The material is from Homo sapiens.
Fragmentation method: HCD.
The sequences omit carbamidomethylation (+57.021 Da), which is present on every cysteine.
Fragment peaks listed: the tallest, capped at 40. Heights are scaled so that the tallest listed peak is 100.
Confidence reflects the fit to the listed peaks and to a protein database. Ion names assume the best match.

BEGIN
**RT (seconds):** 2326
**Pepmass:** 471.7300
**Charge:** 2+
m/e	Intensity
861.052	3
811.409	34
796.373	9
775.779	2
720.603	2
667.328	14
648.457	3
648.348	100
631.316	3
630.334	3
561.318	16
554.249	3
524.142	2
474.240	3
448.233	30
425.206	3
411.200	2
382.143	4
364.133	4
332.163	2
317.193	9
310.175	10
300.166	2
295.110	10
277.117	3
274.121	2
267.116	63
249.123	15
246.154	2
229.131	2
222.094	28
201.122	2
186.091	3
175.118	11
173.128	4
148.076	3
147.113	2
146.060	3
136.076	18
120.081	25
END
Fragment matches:
175.118 → y1 +R
246.154 → y2 +A
317.193 → y3 +A
448.233 → y4 +M
561.318 → y5 +I
648.348 → y6 +S
811.409 → y7 +Y
295.110 → b2 +MY
382.143 → b3 +S
229.131 → y2-NH3
300.166 → y3-NH3
630.334 → y6-H2O
631.316 → y6-NH3
364.133 → b3-H2O
267.116 → a2
173.128 → internal-SI-CO
201.122 → internal-SI
274.121 → internal-MAA
332.163 → internal-SIM
136.076 → imm Y
Putative IDs:
1. MYSIMAAR 0.99
Monoisotopic mass: 941.4463 Da
Stretches of unproven order: none